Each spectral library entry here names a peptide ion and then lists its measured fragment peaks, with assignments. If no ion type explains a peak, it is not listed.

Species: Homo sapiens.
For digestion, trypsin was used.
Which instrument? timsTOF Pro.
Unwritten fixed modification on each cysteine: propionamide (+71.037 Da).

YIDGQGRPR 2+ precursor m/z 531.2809
249.160	29.4 a2,
254.164	4.1 y2-H2O,
255.145	4.2 y2-NH3,
272.176	18.5 y2,
335.693	72.4 y6 2+,
384.691	3.3 y7-NH3 2+,
392.181	9.8 b3,
393.206	9.2 y7 2+,
399.212	3.7 int GQGR,
449.747	12.4 y8 2+,
468.273	21.3 y4-NH3,
485.296	10.4 y4,
522.274	8.0 precursor-H2O 2+,
522.772	16.6 precursor-NH3 2+,
596.329	15.6 y5-NH3,
653.350	54.6 y6-NH3,
670.375	39.6 y6,
762.394	3.9 a7,
767.388	13.8 y7-H2O,
768.375	100.0 y7-NH3,
785.403	77.5 y7,
790.389	14.8 b7,
881.456	20.8 y8-NH3,
887.447	6.8 b8,
898.478	9.6 y8
Assignment confidence: 0.99